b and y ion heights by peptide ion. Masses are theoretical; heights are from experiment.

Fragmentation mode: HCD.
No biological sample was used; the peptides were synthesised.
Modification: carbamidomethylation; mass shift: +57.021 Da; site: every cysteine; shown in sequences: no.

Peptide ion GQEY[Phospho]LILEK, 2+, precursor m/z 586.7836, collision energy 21
147.113	120	y1
186.087	679	b2
276.155	190	y2
315.130	140	b3
389.239	280	y3
494.244	150	y7 2+
502.324	100	y4
558.160	80	b4
558.273	90	y8 2+
615.408	120	y5
671.244	80	b5
784.328	150	b6
858.437	320	y6
897.412	100	b7
987.480	999	y7
1026.454	90	b8

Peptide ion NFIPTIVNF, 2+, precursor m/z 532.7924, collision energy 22
166.086	999	y1
262.119	519	b2
280.129	649	y2
375.203	769	b3
573.303	200	b5
686.387	420	b6
690.382	629	y6
785.456	440	b7
803.466	440	y7
899.499	270	b8

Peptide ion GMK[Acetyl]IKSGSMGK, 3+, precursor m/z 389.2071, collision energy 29
147.113	290	y1
189.069	70	b2
204.134	310	y2
335.175	120	y3
347.681	60	y7 2+
359.175	220	b3
404.223	90	y8 2+
422.207	80	y4
479.228	160	y5
489.276	999	y9 2+
554.796	100	y10 2+
566.260	549	y6
600.354	20	b5
694.355	380	y7
807.439	110	y8
831.439	50	b8

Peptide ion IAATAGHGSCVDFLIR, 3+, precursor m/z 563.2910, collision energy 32
175.119	280	y1
185.128	669	b2
256.166	70	b3
288.203	100	y2
357.213	30	b4
401.287	100	y3
513.245	190	b11 2+
548.355	370	y4
602.301	500	y10 2+
630.811	240	y11 2+
663.382	190	y5
666.330	270	y12 2+
679.352	60	b8
716.854	360	y13 2+
752.372	999	y14 2+
762.451	90	y6
766.384	40	b9
787.891	949	y15 2+
922.482	100	y7
1009.514	200	y8
1066.535	639	y9
1203.594	70	y10
1260.615	90	y11
1331.652	50	y12

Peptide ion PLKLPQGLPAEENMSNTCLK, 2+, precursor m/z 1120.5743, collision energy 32
147.113	10	y1
211.144	280	b2
260.197	40	y2
339.239	549	b3
420.228	110	y3
452.323	999	b4
521.275	90	y4
635.318	80	y5
677.434	40	b6
697.308	40	y12 2+
722.350	150	y6
734.456	120	b7
847.540	240	b8
853.391	80	y7
894.916	160	y16 2+
951.458	60	y17 2+
967.434	140	y8
1015.506	30	y18 2+
1096.476	110	y9
1225.519	70	y10
1296.556	60	y11
1387.758	20	b13
1393.609	979	y12
1506.693	70	y13
1563.714	180	y14
1788.825	639	y16
1901.910	40	y17

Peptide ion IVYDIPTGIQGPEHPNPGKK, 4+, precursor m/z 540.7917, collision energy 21
147.113	103	y1
213.160	586	b2
396.876	172	y11 3+
434.570	69	y12 3+
453.577	69	y13 3+
487.260	34	y14 3+
491.250	241	b4
502.270	138	y9 2+
519.611	620	y15 3+
530.780	999	y10 2+
557.306	69	y16 3+
594.810	723	y11 2+
604.334	379	b5
650.002	276	y18 3+
651.352	103	y12 2+
679.862	413	y13 2+
730.386	344	y14 2+
760.891	69	b14 2+
778.913	586	y15 2+
859.456	344	b8

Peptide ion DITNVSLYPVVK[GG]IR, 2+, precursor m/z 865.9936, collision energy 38
175.119	170	y1
229.118	220	b2
288.203	30	y2
330.166	100	b3
444.209	80	b4
530.341	90	y3
543.277	100	b5
629.409	40	y4
728.478	30	y5
825.531	999	y6
988.594	679	y7
1101.678	280	y8
1188.710	969	y9
1287.778	170	y10
1401.821	70	y11

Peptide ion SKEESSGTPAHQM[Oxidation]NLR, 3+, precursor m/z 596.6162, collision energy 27
175.119	22	y1
216.134	456	b2
345.177	174	b3
407.703	109	y6 2+
474.219	87	b4
491.748	239	y8 2+
542.272	65	y9 2+
549.281	43	y4
556.254	65	b11 2+
561.251	43	b5
570.783	109	y10 2+
614.299	195	y11 2+
620.284	22	b12 2+
657.815	413	y12 2+
677.340	109	y5
722.336	434	y13 2+
786.857	999	y14 2+
806.353	43	b8
807.365	22	b15 2+
814.399	65	y6
974.443	43	b10
982.489	87	y8

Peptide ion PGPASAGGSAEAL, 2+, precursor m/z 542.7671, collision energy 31
132.102	799	y1
155.081	50	b2
203.139	689	y2
252.134	30	b3
323.171	260	b4
332.182	20	y3
410.203	120	b5
481.241	130	b6
538.262	50	b7
595.283	90	b8
682.315	210	b9
753.353	340	b10
882.395	999	b11
953.432	410	b12

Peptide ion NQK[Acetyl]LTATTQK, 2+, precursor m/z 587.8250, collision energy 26
147.113	100	y1
243.109	460	b2
275.171	70	y2
376.219	150	y3
413.214	669	b3
466.774	80	y8 2+
477.267	210	y4
526.298	170	b4
530.803	180	y9 2+
548.304	280	y5
627.346	50	b5
649.352	899	y6
698.383	20	b6
762.436	989	y7
799.431	20	b7
932.541	999	y8

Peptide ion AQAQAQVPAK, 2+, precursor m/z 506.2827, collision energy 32
147.113	210	y1
200.103	539	b2
218.150	100	y2
271.140	120	b3
315.203	999	y3
371.216	20	y7 2+
399.199	70	b4
414.271	170	y4
470.236	20	b5
542.330	120	y5
613.367	460	y6
697.363	20	b7
741.425	280	y7
812.462	140	y8

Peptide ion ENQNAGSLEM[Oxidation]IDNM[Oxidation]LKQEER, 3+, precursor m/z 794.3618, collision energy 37
175.119	486	y1
244.093	250	b2
304.162	763	y2
345.182	28	y5 2+
372.151	194	b3
433.204	472	y3
475.242	55	y7 2+
532.264	222	y8 2+
557.231	83	b5
561.263	999	y4
589.777	125	y9 2+
646.319	180	y10 2+
689.358	708	y5
719.837	139	y11 2+
784.358	125	y12 2+
802.442	430	y6
840.900	125	y13 2+
912.927	111	y15 2+
948.445	42	y16 2+
949.477	83	y7
1005.467	42	y17 2+
1063.520	264	y8
1178.547	347	y9
1291.631	153	y10
1438.667	42	y11